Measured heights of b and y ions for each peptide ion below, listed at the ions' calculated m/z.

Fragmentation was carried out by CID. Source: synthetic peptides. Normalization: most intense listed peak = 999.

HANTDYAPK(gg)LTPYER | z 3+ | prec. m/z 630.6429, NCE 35
```
> m/z 539.221, height 60, ion b5
> m/z 556.760, height 20, ion b9 2+
> m/z 559.304, height 999, ion y8 2+
> m/z 564.278, height 160, ion y4
> m/z 594.822, height 90, ion y9 2+
> m/z 613.302, height 20, ion b10 2+
> m/z 663.826, height 10, ion b11 2+
> m/z 665.325, height 140, ion y5
> m/z 676.354, height 30, ion y10 2+
> m/z 702.284, height 100, ion b6
> m/z 773.321, height 599, ion b7
> m/z 778.409, height 100, ion y6
> m/z 841.413, height 20, ion y13 2+
> m/z 876.931, height 20, ion y14 2+
> m/z 1117.600, height 40, ion y8
```

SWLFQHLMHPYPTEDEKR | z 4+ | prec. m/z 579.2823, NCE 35
```
> m/z 274.119, height 333, ion b2
> m/z 437.717, height 166, ion y7 2+
> m/z 551.600, height 166, ion y13 3+
> m/z 567.775, height 333, ion y9 2+
> m/z 643.309, height 999, ion y15 3+
> m/z 681.004, height 666, ion y16 3+
> m/z 701.825, height 83, ion y11 2+
> m/z 826.896, height 166, ion y13 2+
> m/z 874.427, height 250, ion y7
> m/z 941.933, height 166, ion b15 2+
```

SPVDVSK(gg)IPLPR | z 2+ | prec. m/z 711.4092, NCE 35
```
> m/z 272.172, height 100, ion y2
> m/z 284.160, height 40, ion b3
> m/z 385.256, height 40, ion y3
> m/z 399.187, height 120, ion b4
> m/z 462.785, height 10, ion y7 2+
> m/z 470.759, height 60, ion b8 2+
> m/z 482.309, height 999, ion y4
> m/z 498.256, height 140, ion b5
> m/z 512.319, height 20, ion y8 2+
> m/z 569.833, height 20, ion y9 2+
> m/z 585.288, height 50, ion b6
> m/z 595.393, height 330, ion y5
> m/z 619.367, height 70, ion y10 2+
> m/z 624.353, height 30, ion b11 2+
> m/z 667.893, height 70, ion y11 2+
> m/z 827.426, height 170, ion b7
> m/z 837.531, height 150, ion y6
> m/z 924.562, height 420, ion y7
> m/z 940.510, height 629, ion b8
> m/z 1023.631, height 110, ion y8
> m/z 1037.563, height 30, ion b9
> m/z 1138.658, height 130, ion y9
> m/z 1150.647, height 140, ion b10
> m/z 1237.726, height 30, ion y10
> m/z 1247.699, height 10, ion b11
```

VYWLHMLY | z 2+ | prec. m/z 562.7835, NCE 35
```
> m/z 182.081, height 310, ion y1
> m/z 263.139, height 190, ion b2
> m/z 295.165, height 140, ion y2
> m/z 415.705, height 100, ion b6 2+
> m/z 426.206, height 50, ion y3
> m/z 431.718, height 50, ion y6 2+
> m/z 449.218, height 130, ion b3
> m/z 472.247, height 759, ion b7 2+
> m/z 513.249, height 40, ion y7 2+
> m/z 676.349, height 90, ion y5
> m/z 699.361, height 40, ion b5
> m/z 830.402, height 220, ion b6
> m/z 862.428, height 679, ion y6
> m/z 943.486, height 999, ion b7
> m/z 1025.491, height 20, ion y7
```

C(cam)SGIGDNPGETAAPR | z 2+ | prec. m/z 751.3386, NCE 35
```
> m/z 248.070, height 40, ion b2
> m/z 272.172, height 270, ion y2
> m/z 305.091, height 149, ion b3
> m/z 343.209, height 203, ion y3
> m/z 399.709, height 13, ion y8 2+
> m/z 414.246, height 122, ion y4
> m/z 418.175, height 162, ion b4
> m/z 475.197, height 40, ion b5
> m/z 515.294, height 364, ion y5
> m/z 590.224, height 149, ion b6
> m/z 599.297, height 40, ion y12 2+
> m/z 627.807, height 203, ion y13 2+
> m/z 644.336, height 81, ion y6
> m/z 671.323, height 67, ion y14 2+
> m/z 701.358, height 67, ion y7
> m/z 704.267, height 230, ion b7
> m/z 798.410, height 837, ion y8
> m/z 801.320, height 27, ion b8
> m/z 858.341, height 67, ion b9
> m/z 912.453, height 351, ion y9
> m/z 987.384, height 149, ion b10
> m/z 1027.480, height 149, ion y10
> m/z 1084.502, height 999, ion y11
> m/z 1088.431, height 40, ion b11
> m/z 1159.468, height 135, ion b12
> m/z 1197.586, height 67, ion y12
> m/z 1230.505, height 310, ion b13
> m/z 1254.607, height 95, ion y13
> m/z 1327.558, height 13, ion b14
```

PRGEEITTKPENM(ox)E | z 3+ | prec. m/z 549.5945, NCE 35
```
> m/z 285.138, height 20, ion b5 2+
> m/z 295.096, height 50, ion y2
> m/z 341.680, height 110, ion b6 2+
> m/z 392.203, height 130, ion b7 2+
> m/z 409.139, height 40, ion y3
> m/z 432.692, height 50, ion y7 2+
> m/z 440.225, height 20, ion b4
> m/z 442.727, height 70, ion b8 2+
> m/z 483.216, height 160, ion y8 2+
> m/z 506.775, height 549, ion b9 2+
> m/z 538.181, height 460, ion y4
> m/z 569.268, height 100, ion b5
> m/z 619.822, height 80, ion b11 2+
> m/z 635.234, height 230, ion y5
> m/z 668.800, height 30, ion y11 2+
> m/z 676.844, height 210, ion b12 2+
> m/z 682.352, height 170, ion b6
> m/z 750.362, height 999, ion b13 2+
> m/z 763.329, height 80, ion y6
> m/z 783.400, height 50, ion b7
> m/z 864.377, height 110, ion y7
> m/z 884.447, height 40, ion b8
> m/z 965.424, height 50, ion y8
```

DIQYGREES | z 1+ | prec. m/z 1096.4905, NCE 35
```
> m/z 520.240, height 20, ion b4
> m/z 577.262, height 10, ion b5
> m/z 733.363, height 60, ion b6
> m/z 740.321, height 30, ion y6
> m/z 862.405, height 60, ion b7
> m/z 868.380, height 20, ion y7
> m/z 981.464, height 999, ion y8
> m/z 991.448, height 290, ion b8
```

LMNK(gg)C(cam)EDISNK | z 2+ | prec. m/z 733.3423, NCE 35
```
> m/z 245.132, height 30, ion b2
> m/z 261.156, height 70, ion y2
> m/z 348.188, height 380, ion y3
> m/z 359.175, height 30, ion b3
> m/z 461.272, height 340, ion y4
> m/z 554.259, height 130, ion y8 2+
> m/z 559.752, height 30, ion b8 2+
> m/z 576.299, height 200, ion y5
> m/z 601.313, height 190, ion b4
> m/z 603.268, height 50, ion b9 2+
> m/z 611.280, height 999, ion y9 2+
> m/z 660.290, height 30, ion b10 2+
> m/z 676.800, height 779, ion y10 2+
> m/z 705.341, height 260, ion y6
> m/z 761.343, height 90, ion b5
> m/z 865.372, height 500, ion y7
> m/z 890.386, height 90, ion b6
> m/z 1005.413, height 230, ion b7
> m/z 1107.510, height 160, ion y8
> m/z 1118.497, height 390, ion b8
> m/z 1205.529, height 110, ion b9
> m/z 1221.553, height 170, ion y9
> m/z 1319.572, height 50, ion b10
```

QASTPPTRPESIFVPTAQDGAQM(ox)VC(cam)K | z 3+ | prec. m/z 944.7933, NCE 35
```
> m/z 307.143, height 30, ion y2
> m/z 388.183, height 10, ion b4
> m/z 406.212, height 30, ion y3
> m/z 553.247, height 60, ion y4
> m/z 562.247, height 20, ion y10 2+
> m/z 576.786, height 20, ion b11 2+
> m/z 633.328, height 40, ion b12 2+
> m/z 661.297, height 819, ion y12 2+
> m/z 681.306, height 60, ion y5
> m/z 683.336, height 30, ion b7
> m/z 706.862, height 140, ion b13 2+
> m/z 710.832, height 70, ion y13 2+
> m/z 752.343, height 30, ion y6
> m/z 756.396, height 220, ion b14 2+
> m/z 784.366, height 50, ion y14 2+
> m/z 804.923, height 30, ion b15 2+
> m/z 809.364, height 180, ion y7
> m/z 839.437, height 30, ion b8
> m/z 840.908, height 10, ion y15 2+
> m/z 855.446, height 50, ion b16 2+
> m/z 884.424, height 20, ion y16 2+
> m/z 890.965, height 80, ion b17 2+
> m/z 924.391, height 200, ion y8
> m/z 936.490, height 50, ion b9
> m/z 997.471, height 50, ion y18 2+
> m/z 1012.508, height 80, ion b19 2+
> m/z 1052.450, height 130, ion y9
> m/z 1065.532, height 20, ion b10
> m/z 1076.537, height 50, ion b21 2+
> m/z 1123.487, height 80, ion y10
> m/z 1126.046, height 50, ion y20 2+
> m/z 1140.566, height 60, ion b22 2+
> m/z 1152.564, height 10, ion b11
> m/z 1214.084, height 100, ion b23 2+
> m/z 1223.099, height 380, ion y22 2+
> m/z 1224.535, height 290, ion y11
> m/z 1263.618, height 90, ion b24 2+
> m/z 1265.648, height 30, ion b12
> m/z 1273.623, height 70, ion y23 2+
> m/z 1317.139, height 150, ion y24 2+
> m/z 1321.588, height 999, ion y12
> m/z 1343.634, height 80, ion b25 2+
> m/z 1412.717, height 50, ion b13
> m/z 1420.656, height 50, ion y13
> m/z 1511.785, height 270, ion b14
> m/z 1567.724, height 20, ion y14
```

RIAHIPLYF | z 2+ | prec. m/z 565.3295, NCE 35
```
> m/z 296.190, height 30, ion b5 2+
> m/z 329.150, height 190, ion y2
> m/z 341.230, height 10, ion b3
> m/z 344.716, height 70, ion b6 2+
> m/z 401.258, height 539, ion b7 2+
> m/z 478.288, height 130, ion b4
> m/z 482.790, height 799, ion b8 2+
> m/z 487.279, height 10, ion y8 2+
> m/z 539.286, height 639, ion y4
> m/z 591.373, height 999, ion b5
> m/z 652.370, height 60, ion y5
> m/z 801.509, height 200, ion b7
> m/z 964.573, height 30, ion b8
```